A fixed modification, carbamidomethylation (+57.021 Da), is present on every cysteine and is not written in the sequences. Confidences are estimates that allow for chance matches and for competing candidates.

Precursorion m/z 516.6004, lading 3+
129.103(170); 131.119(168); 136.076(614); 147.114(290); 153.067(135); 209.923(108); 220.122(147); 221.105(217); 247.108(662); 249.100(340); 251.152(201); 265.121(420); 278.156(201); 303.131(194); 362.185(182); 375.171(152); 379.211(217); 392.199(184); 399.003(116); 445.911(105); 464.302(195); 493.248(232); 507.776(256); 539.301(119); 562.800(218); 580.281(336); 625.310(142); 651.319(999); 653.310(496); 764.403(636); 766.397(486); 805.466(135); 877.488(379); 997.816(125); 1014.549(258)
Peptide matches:
1) EYLQHLLASTNMK [99%]
Mods: none | Error: -1.3 ppm | Backbone bonds with an ion: 9 of 12
Interpreted peaks:
ion	m/z
y6	651.319
y7	764.403
Imm-Y	136.076
b5-H2O	653.310
b6-H2O	766.397
a2	265.121
y8	877.488
y5	580.281
y1	147.114
y9	1014.549
y9 2+	507.776
y4	493.248
y10-H2O 2+	562.800
internal LQH	379.211
y2	278.156
internal HL	251.152
internal STN	303.131
y3	392.199
y1-H2O	129.103
y3-NH3	375.171

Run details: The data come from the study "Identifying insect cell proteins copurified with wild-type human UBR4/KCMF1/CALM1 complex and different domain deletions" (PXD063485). Organism(s): Trichoplusia ni. The sample: strain: High Five cells; material: purified recombinant human UBR4/KCMF1/CALM1 complex with copurified insect proteins; extract: HisTrap affinity and size-exclusion purification. The proteins were cleaved with trypsin. The mass spectrometer used was Orbitrap Exploris 480, with HCD as the fragmentation method.